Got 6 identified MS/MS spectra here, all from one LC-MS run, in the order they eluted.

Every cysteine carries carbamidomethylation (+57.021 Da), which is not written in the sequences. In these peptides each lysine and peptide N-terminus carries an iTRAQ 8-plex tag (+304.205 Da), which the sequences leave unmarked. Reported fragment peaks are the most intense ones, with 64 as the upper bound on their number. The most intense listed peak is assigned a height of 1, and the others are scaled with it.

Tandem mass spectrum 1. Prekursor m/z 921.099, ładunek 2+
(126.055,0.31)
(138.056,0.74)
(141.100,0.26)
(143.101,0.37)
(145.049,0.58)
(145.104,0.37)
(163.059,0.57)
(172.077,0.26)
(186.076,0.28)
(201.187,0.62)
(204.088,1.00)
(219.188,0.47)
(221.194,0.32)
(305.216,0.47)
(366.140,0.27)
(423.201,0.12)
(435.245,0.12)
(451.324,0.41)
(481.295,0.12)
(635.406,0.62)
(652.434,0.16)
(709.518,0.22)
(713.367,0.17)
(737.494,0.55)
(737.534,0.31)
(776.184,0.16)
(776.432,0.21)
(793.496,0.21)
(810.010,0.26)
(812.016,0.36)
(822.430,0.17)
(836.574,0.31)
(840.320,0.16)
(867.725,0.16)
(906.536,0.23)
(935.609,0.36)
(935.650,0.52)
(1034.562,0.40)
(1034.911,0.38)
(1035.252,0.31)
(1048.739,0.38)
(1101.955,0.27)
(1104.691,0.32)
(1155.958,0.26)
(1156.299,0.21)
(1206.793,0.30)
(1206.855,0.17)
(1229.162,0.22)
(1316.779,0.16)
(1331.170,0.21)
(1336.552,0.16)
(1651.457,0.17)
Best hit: KVVISAPSK - near certain
Share of listed intensity explained: 21%
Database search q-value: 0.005
Peak labels: 451.324 is y1; 635.406 is y3; 652.434 is b7^2; 709.518 is a1; 776.432 is y5-NH3; 836.574 is b2; 935.650 is b3; 1048.739 is b4; 1104.691 is y8; 1206.793 is b6

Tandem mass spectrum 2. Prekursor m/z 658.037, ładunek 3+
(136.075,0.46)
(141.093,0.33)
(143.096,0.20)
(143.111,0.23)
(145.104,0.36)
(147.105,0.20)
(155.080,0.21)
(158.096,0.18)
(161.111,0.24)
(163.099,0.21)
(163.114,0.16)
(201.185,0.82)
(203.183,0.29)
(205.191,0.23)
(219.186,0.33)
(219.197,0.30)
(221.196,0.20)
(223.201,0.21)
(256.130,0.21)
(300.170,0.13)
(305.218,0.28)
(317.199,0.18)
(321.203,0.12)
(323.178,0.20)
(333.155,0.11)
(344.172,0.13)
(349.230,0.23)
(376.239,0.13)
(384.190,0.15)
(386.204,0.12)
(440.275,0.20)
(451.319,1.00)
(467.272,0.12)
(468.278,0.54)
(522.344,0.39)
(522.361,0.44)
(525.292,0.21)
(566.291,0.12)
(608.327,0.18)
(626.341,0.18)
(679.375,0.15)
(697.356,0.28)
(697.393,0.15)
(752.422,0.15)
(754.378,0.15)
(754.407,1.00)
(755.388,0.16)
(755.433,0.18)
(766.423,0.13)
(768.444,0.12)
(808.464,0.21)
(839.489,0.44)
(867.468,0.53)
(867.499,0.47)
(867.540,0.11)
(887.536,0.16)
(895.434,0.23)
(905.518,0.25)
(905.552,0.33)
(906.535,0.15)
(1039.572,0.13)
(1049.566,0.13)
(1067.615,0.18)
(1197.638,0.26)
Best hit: YGTAGLLSPGTQAK - near certain
Share of listed intensity explained: 40%
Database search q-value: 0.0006
Peak labels: 136.075 is immonium Y; 256.130 is internal-PGT; 305.218 is whole tag; 317.199 is y3-NH3^2; 376.239 is y4^2; 384.190 is internal-PGTQ; 440.275 is a1; 451.319 is y1; 468.278 is b1; 522.361 is y2; 525.292 is b2; 608.327 is b3-H2O; 626.341 is b3; 679.375 is b4-H2O; 697.393 is b4; 754.407 is b5; 867.499 is b6; 887.536 is y6-H2O; 905.552 is y6; 1067.615 is b8

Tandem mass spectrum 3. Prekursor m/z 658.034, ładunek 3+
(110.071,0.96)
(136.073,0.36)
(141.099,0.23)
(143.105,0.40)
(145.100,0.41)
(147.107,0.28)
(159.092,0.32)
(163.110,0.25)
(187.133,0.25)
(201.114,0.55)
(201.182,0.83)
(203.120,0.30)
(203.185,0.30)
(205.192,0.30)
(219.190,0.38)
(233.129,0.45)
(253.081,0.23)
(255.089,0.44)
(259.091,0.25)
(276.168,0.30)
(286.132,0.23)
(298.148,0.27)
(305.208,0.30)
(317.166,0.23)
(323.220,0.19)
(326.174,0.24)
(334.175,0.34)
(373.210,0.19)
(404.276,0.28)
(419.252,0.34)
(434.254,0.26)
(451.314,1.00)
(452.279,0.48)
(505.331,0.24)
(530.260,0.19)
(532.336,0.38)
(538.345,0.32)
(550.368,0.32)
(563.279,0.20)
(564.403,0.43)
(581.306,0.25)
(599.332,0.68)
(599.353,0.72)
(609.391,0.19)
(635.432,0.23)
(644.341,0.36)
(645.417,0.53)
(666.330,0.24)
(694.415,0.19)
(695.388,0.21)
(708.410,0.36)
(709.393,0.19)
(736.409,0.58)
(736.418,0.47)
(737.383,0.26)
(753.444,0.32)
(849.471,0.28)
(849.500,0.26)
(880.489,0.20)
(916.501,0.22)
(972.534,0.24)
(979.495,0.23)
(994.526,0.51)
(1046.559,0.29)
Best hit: EFIGENLMVAIK - very likely
Share of listed intensity explained: 13%
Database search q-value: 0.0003
From protein: GS catalytic domain-containing protein (Ahy_A02g005534, A0A445E722)
Protein positions: 793-804
Peak labels: 434.254 is b1; 451.314 is y1; 564.403 is y2; 635.432 is y3; 694.415 is b3; 880.489 is b5; 994.526 is b6

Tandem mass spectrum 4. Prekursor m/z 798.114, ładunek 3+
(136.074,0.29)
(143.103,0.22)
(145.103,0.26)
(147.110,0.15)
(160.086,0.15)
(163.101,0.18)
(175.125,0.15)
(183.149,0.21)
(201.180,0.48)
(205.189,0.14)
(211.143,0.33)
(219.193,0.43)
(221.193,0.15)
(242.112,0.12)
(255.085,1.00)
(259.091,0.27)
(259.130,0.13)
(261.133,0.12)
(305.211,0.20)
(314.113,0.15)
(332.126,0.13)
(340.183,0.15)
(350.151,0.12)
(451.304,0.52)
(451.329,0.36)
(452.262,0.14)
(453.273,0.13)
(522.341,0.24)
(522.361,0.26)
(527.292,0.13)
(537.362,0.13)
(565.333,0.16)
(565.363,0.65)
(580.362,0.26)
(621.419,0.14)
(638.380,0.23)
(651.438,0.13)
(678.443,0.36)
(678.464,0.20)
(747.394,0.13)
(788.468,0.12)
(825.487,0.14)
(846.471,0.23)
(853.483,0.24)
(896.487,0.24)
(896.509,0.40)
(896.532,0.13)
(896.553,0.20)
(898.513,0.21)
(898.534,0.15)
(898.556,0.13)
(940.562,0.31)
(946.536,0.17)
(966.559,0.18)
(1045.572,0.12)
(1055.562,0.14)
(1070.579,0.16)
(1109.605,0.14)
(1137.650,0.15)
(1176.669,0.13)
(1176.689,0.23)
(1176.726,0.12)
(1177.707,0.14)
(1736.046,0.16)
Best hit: FLPYAPGSPLFGYGVAK - very likely
Share of listed intensity explained: 19%
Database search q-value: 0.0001
Peak labels: 136.074 is immonium Y; 305.211 is whole tag; 522.361 is y2; 537.362 is a2; 565.363 is b2; 621.419 is y3; 678.443 is y4; 825.487 is b4; 896.509 is b5; 898.534 is y6

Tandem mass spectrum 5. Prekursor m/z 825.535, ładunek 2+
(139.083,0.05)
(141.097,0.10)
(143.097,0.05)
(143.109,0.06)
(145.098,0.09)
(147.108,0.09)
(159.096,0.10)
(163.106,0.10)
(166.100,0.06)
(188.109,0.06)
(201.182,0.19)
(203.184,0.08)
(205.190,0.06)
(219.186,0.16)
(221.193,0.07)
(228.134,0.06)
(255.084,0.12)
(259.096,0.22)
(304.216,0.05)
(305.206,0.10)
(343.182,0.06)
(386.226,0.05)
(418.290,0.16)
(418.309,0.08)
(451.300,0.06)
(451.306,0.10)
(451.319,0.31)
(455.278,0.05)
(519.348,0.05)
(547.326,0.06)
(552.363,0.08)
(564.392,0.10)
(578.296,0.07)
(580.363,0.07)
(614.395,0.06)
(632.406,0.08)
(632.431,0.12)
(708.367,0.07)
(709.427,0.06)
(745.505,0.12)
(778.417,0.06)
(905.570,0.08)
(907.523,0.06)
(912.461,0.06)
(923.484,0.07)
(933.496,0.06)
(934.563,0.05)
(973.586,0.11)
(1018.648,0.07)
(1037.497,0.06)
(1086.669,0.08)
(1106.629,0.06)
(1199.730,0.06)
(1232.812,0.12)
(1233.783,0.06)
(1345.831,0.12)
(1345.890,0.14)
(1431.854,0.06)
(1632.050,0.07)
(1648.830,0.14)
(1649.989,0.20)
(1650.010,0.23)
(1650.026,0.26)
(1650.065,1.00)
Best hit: LTIINNLLK - near certain
Share of listed intensity explained: 33%
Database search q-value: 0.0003
Peak labels: 418.290 is b1; 451.319 is y1; 519.348 is b2; 564.392 is y2; 632.431 is b3; 745.505 is b4; 905.570 is y5; 973.586 is b6; 1018.648 is y6; 1086.669 is b7; 1232.812 is y8; 1650.065 is precursor

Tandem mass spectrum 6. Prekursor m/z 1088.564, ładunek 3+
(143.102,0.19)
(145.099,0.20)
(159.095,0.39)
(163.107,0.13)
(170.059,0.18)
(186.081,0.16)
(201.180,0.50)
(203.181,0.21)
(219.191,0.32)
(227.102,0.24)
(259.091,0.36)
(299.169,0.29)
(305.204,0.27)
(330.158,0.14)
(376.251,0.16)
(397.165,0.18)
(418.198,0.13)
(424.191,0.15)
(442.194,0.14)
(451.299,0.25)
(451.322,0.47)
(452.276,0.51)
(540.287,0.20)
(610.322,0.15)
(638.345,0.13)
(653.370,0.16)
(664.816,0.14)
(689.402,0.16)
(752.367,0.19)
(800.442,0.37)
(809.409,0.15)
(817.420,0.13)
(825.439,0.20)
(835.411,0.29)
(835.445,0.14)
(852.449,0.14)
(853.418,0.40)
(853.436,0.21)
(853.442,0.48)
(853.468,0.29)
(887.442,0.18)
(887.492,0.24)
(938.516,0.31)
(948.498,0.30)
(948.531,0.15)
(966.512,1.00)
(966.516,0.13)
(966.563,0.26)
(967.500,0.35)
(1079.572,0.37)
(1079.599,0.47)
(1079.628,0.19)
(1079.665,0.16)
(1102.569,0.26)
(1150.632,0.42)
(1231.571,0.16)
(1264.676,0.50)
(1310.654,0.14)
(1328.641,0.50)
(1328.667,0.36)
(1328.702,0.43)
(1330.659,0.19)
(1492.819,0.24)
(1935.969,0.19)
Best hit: FGENTIIANIDTGVWPESQSFSDK - near certain
Share of listed intensity explained: 34%
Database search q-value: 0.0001
Peak labels: 299.169 is internal-IAN; 442.194 is internal-PESQ; 451.322 is y1; 452.276 is b1; 638.345 is b3; 653.370 is y3; 800.442 is y4; 825.439 is a5; 835.411 is b5-H2O; 853.436 is b5; 887.492 is y5; 948.498 is b6-H2O; 966.516 is b6; 1079.599 is b7; 1102.569 is y7; 1150.632 is b8; 1264.676 is b9; 1310.654 is y9-H2O; 1328.667 is y9; 1492.819 is b11

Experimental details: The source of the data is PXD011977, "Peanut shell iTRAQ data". Origin (species): Arachis hypogaea. The sample: run type: fraction series; material: shell; extract: high-pH reversed-phase peptide fraction; itraq channels: mixed treatment conditions. The proteins underwent trypsin digestion. The instrument used was TripleTOF 5600.